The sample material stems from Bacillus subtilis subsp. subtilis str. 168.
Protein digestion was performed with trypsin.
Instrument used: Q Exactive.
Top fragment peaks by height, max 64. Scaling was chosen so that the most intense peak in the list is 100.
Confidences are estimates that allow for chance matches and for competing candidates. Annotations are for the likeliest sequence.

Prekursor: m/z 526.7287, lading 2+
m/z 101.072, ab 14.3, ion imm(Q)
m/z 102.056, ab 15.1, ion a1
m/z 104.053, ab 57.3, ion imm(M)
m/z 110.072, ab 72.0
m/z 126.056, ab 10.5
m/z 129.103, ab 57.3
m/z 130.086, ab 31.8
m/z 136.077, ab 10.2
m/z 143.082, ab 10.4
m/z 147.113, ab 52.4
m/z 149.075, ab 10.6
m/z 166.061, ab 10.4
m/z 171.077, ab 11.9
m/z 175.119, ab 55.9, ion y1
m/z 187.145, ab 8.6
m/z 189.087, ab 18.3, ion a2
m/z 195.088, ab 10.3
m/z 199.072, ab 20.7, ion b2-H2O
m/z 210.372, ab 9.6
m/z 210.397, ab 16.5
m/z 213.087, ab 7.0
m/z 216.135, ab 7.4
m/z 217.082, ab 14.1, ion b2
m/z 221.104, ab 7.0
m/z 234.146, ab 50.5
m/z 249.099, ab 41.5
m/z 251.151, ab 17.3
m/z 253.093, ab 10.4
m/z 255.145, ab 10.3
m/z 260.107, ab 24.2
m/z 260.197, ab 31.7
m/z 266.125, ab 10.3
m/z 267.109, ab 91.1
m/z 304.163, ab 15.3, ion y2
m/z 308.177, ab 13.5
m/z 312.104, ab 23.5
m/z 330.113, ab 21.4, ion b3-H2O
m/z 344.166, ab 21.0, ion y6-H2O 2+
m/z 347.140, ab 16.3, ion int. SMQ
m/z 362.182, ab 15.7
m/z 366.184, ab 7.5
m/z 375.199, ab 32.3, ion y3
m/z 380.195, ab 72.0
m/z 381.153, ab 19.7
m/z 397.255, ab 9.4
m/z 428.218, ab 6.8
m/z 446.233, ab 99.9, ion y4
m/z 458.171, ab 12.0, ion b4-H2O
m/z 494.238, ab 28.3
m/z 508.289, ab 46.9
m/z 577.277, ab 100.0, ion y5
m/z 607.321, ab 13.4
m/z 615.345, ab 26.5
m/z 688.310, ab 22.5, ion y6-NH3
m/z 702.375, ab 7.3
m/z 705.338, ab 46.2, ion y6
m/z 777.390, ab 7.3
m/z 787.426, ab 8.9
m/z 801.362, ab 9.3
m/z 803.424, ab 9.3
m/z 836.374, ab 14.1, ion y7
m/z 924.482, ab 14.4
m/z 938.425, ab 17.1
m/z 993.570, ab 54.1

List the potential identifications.
ESMQMAAER [99%]

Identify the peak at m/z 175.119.
m/z 175.119 is due to y1, that is, the last residue (R), charge 1+.

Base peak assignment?
What appears at m/z 577.277 is y5, namely the last 5 residues (MAAER), charge 1+.

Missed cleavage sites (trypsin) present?
Zero.